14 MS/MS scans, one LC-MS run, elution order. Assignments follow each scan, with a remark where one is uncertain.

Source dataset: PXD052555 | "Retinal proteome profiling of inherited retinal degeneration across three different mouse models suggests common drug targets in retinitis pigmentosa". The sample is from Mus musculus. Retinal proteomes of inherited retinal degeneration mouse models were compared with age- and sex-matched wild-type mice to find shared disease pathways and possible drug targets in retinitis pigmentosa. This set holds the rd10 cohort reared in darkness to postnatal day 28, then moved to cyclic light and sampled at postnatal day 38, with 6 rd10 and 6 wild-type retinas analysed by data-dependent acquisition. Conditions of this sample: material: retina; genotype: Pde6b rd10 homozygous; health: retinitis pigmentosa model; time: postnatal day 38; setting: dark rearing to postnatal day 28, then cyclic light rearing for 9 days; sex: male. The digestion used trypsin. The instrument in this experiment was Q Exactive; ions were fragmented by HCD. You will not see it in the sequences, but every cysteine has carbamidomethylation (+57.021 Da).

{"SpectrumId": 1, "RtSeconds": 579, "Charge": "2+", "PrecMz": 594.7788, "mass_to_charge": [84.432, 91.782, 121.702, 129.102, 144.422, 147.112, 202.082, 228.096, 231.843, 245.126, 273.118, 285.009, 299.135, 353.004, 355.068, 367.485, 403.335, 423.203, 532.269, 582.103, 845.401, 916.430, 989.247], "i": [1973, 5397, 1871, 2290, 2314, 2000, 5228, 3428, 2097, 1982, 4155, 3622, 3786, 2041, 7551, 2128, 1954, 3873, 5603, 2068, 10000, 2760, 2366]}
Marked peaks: 147.112 [y1]; 532.269 [y6]; 845.401 [y9]; 423.203 [y9(2+)]; 916.430 [y10]; 202.082 [b3]; 273.118 [b4]; 129.102 [y1-18]; 245.126 [a4]
Peptide call: SGGAAPSEPGSSGK
Match confidence: 90%
Runners-up: none
Modifications: none
Precursor error: +1.0 ppm
Explained intensity: 47%
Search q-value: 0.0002
Organism: Mus musculus

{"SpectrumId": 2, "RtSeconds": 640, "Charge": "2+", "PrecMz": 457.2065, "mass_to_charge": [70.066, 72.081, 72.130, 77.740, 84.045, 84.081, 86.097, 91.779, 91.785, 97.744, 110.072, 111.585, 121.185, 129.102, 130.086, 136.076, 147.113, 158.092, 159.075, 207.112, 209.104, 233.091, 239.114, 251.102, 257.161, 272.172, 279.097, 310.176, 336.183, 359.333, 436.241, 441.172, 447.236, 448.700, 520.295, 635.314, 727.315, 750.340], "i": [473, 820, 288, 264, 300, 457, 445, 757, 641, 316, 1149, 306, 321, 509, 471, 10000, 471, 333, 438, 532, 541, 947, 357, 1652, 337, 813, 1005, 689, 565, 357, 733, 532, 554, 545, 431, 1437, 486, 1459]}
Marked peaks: 147.113 [y1]; 310.176 [y2]; 447.236 [y3]; 635.314 [y5]; 750.340 [y6]; 279.097 [b2]; 129.102 [y1-18]; 130.086 [y1-17]; 251.102 [a2]; 239.114 [internal TH]; 441.172 [internal DSTH]; 84.081 [imm. K-17]; 110.072 [imm. H]; 136.076 [imm. Y]
Peptide call: YDSTHYK
Match confidence: 99%
Runners-up: none
Modifications: none
Precursor error: +0.8 ppm
Explained intensity: 63%
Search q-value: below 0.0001
Organism: Mus musculus

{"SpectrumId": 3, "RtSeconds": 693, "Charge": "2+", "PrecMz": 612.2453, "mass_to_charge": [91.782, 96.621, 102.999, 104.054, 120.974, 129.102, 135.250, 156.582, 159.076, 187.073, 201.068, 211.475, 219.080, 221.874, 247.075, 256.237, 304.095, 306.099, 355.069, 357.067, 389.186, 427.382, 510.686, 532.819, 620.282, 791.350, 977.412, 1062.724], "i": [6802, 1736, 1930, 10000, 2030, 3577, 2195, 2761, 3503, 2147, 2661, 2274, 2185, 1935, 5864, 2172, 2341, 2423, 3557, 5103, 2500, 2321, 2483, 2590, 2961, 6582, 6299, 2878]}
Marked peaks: 620.282 [y6]; 791.350 [y8]; 977.412 [y10]; 247.075 [b2]; 304.095 [b3]; 129.102 [y1-18]; 219.080 [a2]; 104.054 [imm. M]
Peptide call: MDGEGNAEDGTK
Match confidence: 90%
Runners-up: none
Modifications: none
Precursor error: -0.9 ppm
Explained intensity: 42%
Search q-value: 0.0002
Organism: Mus musculus

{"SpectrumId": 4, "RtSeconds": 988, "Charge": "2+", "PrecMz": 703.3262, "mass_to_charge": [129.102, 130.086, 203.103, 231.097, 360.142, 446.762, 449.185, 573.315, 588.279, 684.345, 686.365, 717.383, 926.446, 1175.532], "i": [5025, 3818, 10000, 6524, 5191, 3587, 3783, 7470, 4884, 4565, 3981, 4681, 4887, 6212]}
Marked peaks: 717.383 [y6]; 1175.532 [y10]; 588.279 [y10(2+)]; 231.097 [b2]; 360.142 [b3]; 129.102 [y1-18]; 130.086 [y1-17]; 203.103 [a2]
Peptide call: TEEEAEVREGEK
Match confidence: 75%
Runners-up: none

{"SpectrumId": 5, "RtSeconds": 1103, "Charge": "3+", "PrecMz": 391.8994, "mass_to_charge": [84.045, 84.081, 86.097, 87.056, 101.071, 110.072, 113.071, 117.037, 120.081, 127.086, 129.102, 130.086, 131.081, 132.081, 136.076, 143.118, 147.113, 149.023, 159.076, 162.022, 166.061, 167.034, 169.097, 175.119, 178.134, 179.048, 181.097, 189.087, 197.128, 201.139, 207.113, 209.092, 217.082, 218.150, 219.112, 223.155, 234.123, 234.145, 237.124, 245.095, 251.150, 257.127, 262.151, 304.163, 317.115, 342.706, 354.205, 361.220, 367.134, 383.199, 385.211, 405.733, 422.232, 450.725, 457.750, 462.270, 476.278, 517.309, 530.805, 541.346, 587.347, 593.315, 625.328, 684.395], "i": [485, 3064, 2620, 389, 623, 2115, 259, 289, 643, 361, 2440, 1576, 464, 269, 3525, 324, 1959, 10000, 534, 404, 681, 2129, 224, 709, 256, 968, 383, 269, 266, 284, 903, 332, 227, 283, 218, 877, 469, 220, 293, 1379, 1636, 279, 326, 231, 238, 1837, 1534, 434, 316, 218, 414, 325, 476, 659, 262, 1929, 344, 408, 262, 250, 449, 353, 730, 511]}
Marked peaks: 147.113 [y1]; 218.150 [y2]; 405.733 [y7(2+)]; 462.270 [y8(2+)]; 530.805 [y9(2+)]; 354.205 [y9(3+)]; 251.150 [b2]; 422.232 [b7(2+)]; 129.102 [y1-18]; 130.086 [y1-17]; 223.155 [a2]; 587.347 [precursor(2+)]; 84.045 [imm. E-18]; 84.081 [imm. K-17]; 86.097 [imm. L/I]; 110.072 [imm. H]
Peptide call: LHIHRGEIAK
Match confidence: 99%
Runners-up: none
Modifications: none
Precursor error: -1.2 ppm
Explained intensity: 38%
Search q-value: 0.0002
Organism: Mus musculus

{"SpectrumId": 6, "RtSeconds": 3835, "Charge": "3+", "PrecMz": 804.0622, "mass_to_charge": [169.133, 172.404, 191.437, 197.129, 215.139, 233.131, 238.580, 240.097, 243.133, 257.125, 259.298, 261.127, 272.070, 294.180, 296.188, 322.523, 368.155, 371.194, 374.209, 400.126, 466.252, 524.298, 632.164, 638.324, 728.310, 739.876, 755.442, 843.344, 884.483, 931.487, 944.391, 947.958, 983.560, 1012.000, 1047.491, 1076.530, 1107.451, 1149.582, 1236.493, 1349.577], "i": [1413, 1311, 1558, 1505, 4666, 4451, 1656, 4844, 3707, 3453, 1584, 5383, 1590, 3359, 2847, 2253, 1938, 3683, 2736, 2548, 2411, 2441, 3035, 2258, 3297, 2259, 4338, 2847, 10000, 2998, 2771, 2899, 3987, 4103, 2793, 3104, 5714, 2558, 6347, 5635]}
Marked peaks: 755.442 [y7]; 884.483 [y8]; 983.560 [y9]; 243.133 [b2]; 371.194 [b3]; 739.876 [y13-17(2+)]; 947.958 [y16-17(2+)]; 1012.000 [y17-17(2+)]; 215.139 [a2]
Peptide call: LEQQCQQQQQQVEGLTHSLK
Match confidence: 90%
Runners-up: none
Modifications: only the fixed ones
Precursor error: -2.4 ppm
Explained intensity: 30%
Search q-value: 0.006
Organism: Mus musculus

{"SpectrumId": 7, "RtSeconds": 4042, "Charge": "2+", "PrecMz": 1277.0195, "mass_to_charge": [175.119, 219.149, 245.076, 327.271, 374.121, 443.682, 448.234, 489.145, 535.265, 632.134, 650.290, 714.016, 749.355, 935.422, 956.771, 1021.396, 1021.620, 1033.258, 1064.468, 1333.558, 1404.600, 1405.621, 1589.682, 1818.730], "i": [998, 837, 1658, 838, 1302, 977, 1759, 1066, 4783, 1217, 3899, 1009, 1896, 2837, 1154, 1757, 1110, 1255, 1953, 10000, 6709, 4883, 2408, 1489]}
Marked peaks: 175.119 [y1]; 448.234 [y3]; 535.265 [y4]; 650.290 [y5]; 749.355 [y6]; 935.422 [y8]; 1064.468 [y9]; 1333.558 [y12]; 1404.600 [y13]; 1589.682 [y15]; 219.149 [a2]; 245.076 [internal DE]; 374.121 [internal DEE]; 489.145 [internal DEED]
Peptide call: FVDEEDGGDGQAGPDEGEVDSCLR
Match confidence: 90%
Runners-up: none
Modifications: only the fixed ones
Precursor error: -0.0 ppm
Explained intensity: 73%
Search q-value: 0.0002
Organism: Mus musculus

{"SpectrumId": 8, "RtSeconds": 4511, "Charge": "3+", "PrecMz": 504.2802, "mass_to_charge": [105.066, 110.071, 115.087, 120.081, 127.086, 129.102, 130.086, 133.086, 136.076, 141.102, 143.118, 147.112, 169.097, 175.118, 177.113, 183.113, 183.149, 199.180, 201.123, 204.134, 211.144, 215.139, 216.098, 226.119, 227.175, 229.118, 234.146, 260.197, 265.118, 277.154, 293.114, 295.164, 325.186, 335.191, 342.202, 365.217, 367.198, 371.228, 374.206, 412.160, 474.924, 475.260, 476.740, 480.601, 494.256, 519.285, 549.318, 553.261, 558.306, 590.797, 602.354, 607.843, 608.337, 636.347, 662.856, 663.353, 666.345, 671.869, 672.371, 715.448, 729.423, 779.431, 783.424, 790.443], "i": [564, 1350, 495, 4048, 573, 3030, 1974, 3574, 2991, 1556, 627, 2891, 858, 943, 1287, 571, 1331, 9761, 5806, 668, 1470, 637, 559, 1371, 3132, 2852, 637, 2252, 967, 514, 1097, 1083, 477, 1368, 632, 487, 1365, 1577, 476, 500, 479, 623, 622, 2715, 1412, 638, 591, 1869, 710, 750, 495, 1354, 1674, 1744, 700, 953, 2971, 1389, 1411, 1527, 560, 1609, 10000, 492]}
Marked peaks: 147.112 [y1]; 260.197 [y2]; 558.306 [y10(2+)]; 607.843 [y11(2+)]; 671.869 [y12(2+)]; 480.601 [y13(3+)]; 169.097 [b2]; 129.102 [y1-18]; 130.086 [y1-17]; 371.228 [y3-18]; 663.353 [y12-17(2+)]; 141.102 [a2]; 672.371 [y12(2+) 13C]
Peptide call: APQVDVDRAVAELK
Match confidence: 90%
Runners-up: none
Modifications: none
Precursor error: +2.4 ppm
Explained intensity: 21%
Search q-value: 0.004

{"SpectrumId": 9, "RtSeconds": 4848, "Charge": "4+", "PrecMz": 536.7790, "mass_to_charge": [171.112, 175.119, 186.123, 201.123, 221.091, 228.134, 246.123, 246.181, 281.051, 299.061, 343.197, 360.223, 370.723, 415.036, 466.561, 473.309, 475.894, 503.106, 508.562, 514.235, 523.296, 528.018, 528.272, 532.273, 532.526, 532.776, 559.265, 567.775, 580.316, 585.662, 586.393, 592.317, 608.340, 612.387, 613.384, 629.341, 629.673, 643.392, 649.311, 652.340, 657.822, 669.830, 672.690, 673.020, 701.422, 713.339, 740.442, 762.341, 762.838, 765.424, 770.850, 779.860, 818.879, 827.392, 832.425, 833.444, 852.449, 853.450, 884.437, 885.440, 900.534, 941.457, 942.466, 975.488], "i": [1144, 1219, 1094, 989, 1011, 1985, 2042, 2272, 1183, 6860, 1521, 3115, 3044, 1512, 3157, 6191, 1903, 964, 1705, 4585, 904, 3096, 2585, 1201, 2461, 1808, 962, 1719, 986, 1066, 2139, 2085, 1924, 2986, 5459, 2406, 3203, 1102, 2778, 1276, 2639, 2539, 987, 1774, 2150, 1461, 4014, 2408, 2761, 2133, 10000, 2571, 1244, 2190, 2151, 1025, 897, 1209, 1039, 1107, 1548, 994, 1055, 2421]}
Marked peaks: 246.181 [y2]; 360.223 [y3]; 473.309 [y4]; 586.393 [y5]; 701.422 [y6]; 585.662 [y14(3+)]; 629.341 [y15(3+)]; 779.860 [b12(2+)]; 343.197 [y3-17]; 567.775 [b9-18(2+)]; 649.311 [b10-18(2+)]; 713.339 [b11-18(2+)]; 770.850 [b12-18(2+)]; 827.392 [b13-18(2+)]; 884.437 [b14-17(2+)]; 941.457 [b15-17(2+)]; 532.273 [precursor-18(4+)]; 532.526 [precursor-17(4+)]; 532.776 [precursor-17(4+) 13C]; 629.673 [y15(3+) 13C]
Peptide call: EEMARHLREYQDLLNVK
Match confidence: 90%
Runners-up: none
Modifications: none
Precursor error: +1.2 ppm
Explained intensity: 37%
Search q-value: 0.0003
Organism: Mus musculus

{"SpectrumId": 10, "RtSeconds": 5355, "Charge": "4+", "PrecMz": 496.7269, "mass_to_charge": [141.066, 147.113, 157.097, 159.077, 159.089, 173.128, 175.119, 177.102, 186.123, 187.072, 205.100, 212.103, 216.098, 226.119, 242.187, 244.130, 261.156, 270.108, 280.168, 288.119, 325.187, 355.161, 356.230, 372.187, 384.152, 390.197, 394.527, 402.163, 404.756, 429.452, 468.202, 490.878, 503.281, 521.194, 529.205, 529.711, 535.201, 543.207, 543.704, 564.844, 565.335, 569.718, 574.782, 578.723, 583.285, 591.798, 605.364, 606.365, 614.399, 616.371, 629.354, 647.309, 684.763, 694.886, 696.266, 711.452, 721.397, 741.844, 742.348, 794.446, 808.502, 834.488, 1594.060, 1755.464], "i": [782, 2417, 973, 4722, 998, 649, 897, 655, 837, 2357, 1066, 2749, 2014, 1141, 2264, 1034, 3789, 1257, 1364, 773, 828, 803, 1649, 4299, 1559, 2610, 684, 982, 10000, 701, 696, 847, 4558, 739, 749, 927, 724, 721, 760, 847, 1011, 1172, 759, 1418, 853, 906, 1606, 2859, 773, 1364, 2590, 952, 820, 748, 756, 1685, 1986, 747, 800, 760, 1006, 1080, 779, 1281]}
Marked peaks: none made
Peptide call: no confident match

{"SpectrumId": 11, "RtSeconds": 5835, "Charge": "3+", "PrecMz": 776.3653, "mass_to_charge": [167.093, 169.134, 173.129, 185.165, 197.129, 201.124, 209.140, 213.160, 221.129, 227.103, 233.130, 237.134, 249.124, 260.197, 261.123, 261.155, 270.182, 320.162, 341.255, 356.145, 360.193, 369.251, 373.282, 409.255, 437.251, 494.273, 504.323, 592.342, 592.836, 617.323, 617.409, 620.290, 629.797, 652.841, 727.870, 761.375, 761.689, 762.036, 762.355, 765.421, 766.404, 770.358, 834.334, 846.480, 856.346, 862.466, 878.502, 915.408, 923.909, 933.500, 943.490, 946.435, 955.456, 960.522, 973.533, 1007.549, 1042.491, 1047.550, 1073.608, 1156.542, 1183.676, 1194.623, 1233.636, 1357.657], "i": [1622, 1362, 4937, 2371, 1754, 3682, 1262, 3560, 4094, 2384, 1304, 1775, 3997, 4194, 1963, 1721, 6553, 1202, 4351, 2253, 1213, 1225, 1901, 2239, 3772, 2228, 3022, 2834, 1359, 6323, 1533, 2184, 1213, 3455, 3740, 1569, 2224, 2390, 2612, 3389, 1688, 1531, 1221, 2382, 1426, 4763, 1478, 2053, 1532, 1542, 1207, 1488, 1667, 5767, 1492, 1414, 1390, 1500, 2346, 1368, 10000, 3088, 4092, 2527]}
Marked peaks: none made
Peptide call: no peptide assigned

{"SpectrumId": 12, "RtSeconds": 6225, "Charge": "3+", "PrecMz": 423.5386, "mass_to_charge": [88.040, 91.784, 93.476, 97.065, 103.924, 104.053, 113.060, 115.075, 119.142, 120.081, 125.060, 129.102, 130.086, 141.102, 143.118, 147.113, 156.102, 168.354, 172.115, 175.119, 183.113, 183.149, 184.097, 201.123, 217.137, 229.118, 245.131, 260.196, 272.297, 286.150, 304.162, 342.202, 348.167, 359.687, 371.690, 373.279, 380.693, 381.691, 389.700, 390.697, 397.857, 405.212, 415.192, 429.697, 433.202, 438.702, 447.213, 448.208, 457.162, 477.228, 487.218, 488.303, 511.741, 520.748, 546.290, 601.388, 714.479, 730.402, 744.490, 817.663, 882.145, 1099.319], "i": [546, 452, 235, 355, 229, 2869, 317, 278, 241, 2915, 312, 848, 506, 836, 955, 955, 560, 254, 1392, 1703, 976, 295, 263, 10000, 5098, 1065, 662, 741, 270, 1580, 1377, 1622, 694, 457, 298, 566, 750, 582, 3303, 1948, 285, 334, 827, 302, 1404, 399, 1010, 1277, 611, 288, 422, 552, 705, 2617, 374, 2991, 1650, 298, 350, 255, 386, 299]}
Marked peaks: none made
Peptide call: none found

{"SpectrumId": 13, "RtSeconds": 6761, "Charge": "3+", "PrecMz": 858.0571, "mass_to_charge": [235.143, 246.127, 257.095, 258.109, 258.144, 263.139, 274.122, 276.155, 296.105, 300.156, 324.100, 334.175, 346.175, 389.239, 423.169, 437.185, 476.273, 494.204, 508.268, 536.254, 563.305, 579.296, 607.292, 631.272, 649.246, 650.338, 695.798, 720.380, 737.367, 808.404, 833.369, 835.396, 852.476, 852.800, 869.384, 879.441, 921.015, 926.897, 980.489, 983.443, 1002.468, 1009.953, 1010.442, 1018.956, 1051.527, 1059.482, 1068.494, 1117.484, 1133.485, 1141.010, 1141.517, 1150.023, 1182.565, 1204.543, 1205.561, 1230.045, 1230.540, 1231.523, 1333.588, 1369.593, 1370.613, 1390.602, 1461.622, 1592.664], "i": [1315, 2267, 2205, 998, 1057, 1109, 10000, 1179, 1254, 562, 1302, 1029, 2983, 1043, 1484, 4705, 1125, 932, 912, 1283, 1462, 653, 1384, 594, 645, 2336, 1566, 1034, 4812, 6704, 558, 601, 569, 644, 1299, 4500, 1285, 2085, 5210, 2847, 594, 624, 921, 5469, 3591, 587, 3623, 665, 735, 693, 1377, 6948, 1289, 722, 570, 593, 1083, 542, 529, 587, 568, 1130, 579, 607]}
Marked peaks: none made
Peptide call: no reliable match

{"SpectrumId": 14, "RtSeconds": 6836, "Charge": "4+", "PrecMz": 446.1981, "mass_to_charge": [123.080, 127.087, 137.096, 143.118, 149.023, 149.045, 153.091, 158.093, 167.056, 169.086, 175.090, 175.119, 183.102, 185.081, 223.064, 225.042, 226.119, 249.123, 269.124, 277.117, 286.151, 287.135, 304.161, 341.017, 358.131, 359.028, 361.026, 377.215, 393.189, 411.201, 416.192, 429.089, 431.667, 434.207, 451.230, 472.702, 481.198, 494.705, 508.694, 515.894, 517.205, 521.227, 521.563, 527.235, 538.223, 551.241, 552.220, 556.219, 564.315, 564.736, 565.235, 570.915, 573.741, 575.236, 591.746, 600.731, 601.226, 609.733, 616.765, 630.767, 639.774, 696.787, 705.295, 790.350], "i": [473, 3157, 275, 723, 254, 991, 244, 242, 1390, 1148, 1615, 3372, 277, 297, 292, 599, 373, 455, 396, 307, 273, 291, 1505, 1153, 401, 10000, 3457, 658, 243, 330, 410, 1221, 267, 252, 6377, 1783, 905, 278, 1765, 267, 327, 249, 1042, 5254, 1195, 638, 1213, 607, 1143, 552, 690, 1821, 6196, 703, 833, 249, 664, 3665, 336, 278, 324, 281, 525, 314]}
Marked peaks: none made
Peptide call: unassigned